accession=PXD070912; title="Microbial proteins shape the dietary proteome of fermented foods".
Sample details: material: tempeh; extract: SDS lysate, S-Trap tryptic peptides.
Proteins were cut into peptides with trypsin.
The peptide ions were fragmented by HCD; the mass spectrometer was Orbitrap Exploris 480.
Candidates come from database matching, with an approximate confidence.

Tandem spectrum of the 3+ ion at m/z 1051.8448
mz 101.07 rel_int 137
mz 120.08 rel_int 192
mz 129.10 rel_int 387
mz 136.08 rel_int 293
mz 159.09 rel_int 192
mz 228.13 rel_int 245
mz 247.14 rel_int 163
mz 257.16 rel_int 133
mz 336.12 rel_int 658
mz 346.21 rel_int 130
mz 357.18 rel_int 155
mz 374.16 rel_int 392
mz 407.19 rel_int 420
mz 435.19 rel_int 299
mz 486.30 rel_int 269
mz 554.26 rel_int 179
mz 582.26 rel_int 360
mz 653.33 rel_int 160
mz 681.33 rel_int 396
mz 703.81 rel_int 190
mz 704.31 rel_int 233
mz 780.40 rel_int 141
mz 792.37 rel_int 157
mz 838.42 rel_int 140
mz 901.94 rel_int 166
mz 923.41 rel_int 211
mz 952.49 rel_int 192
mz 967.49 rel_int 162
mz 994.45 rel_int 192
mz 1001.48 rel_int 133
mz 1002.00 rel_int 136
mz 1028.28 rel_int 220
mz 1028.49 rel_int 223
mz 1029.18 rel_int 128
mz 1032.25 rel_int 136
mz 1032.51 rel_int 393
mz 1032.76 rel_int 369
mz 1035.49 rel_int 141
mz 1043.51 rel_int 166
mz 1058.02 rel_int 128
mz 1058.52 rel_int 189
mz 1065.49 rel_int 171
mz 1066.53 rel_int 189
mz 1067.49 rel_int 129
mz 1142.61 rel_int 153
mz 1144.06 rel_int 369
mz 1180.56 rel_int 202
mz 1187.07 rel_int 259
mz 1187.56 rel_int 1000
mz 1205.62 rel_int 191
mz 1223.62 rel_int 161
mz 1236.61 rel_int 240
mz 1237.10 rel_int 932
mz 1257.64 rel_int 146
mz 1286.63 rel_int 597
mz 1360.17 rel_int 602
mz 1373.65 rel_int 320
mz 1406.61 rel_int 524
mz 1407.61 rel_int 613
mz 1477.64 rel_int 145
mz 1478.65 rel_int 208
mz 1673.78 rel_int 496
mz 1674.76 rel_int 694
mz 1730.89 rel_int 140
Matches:
- YGDVFVVSGDLAQ[+0.9840]KPVAPEDAAMMQSAEAR | favoured, 70%
- none of these | outside chance, 30%
Observed mass: 3152.513 Da
Ions assigned:
y23++: 1187.56
y24++: 1237.10
b3: 336.12
y13 13C: 1407.61
y26++: 1360.17
y25++: 1286.63
y13: 1406.61
y16: 1673.78
a4: 407.19
b6: 681.33
y22++: 1144.06
b5: 582.26
b4: 435.19
Y immonium: 136.08
y13++ 13C: 704.31
y8: 923.41
y14 13C: 1478.65
F immonium: 120.08
y9: 994.45
y13++: 703.81
y20++ 13C: 1058.52
a5: 554.26
y10: 1065.49
internal VF: 247.14
b12: 1223.62
a6: 653.33
y7: 792.37
internal GDLA: 357.18
y14: 1477.64
b7: 780.40
b17-NH3: 1730.89
Q immonium: 101.07
y19++: 1001.48
internal VFV: 346.21
y20++: 1058.02